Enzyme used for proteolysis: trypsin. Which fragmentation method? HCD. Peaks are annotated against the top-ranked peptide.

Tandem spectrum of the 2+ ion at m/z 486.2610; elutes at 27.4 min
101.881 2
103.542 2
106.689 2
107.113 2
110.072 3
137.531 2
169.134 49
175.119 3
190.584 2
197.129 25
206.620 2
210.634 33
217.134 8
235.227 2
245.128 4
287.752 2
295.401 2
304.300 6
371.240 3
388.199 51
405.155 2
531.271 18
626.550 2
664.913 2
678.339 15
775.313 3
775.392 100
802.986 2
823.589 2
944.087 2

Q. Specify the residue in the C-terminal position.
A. Arginine [R].

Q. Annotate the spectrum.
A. a2 (169.134); y1 (175.119); b2 (197.129); int(PF-CO) (217.134); int(PF) (245.128); y3 (371.240); y6++ (388.199); y4 (531.271); y5 (678.339); y6 (775.392)

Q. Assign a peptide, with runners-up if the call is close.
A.
#1 PVPFC[Carbamidomethyl]PVR (0.99)

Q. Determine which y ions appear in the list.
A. y1, y3, y4, y5 and y6.

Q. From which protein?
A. Zinc finger protein 518B (ZNF518B, Q9C0D4), residues 810 to 817.